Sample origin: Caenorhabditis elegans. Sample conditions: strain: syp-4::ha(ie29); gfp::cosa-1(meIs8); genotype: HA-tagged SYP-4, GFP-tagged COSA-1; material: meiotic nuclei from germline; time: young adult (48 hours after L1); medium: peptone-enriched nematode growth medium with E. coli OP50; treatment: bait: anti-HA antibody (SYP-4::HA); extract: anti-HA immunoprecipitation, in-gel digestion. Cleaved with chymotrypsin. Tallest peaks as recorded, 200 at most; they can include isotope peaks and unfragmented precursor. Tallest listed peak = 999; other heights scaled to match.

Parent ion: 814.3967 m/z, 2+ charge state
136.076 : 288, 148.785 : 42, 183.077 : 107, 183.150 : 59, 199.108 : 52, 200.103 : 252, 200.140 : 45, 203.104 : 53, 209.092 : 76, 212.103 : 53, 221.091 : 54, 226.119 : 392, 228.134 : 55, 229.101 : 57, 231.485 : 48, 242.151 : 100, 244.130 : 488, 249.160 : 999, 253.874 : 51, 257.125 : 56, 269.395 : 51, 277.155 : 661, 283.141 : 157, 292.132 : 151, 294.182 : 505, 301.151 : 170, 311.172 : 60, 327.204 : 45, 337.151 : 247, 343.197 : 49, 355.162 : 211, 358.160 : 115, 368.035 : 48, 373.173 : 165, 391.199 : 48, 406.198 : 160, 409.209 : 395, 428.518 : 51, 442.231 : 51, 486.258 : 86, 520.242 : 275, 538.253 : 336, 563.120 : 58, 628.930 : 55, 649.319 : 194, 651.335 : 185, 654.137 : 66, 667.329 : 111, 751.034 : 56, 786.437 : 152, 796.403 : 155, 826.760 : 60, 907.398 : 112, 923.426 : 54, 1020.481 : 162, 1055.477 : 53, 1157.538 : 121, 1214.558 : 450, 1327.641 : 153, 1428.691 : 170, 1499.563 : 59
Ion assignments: 292.132 [y2+ +C(+57.02)I] | 907.398 [y8+] | 1020.481 [y9+ +L] | 1157.538 [y10+ +H] | 1214.558 [y11+ +G] | 1327.641 [y12+ +I] | 1428.691 [y13+ +T] | 200.103 [b2+ +AQ] | 301.151 [b3+ +T] | 183.077 [b2-NH3+] | 283.141 [b3-H2O+] | 343.197 [QTI internal]
Peptide call: AQTIGHLDRDASAC(+57.02)I, probability 99%
PTMs: carbamidomethylation on C14
Chemical formula: C66H110N22O24S
Error: +0.3 ppm
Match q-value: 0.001
Source protein: Glutamate dehydrogenase (gdh-1, Q23621)
Position in protein: 219-233
Precursor neutral mass: 1626.779 Da
Termini: one end was not made by the enzyme
Stretches of unproven order: A1-Q2, D8-A13, C14-I15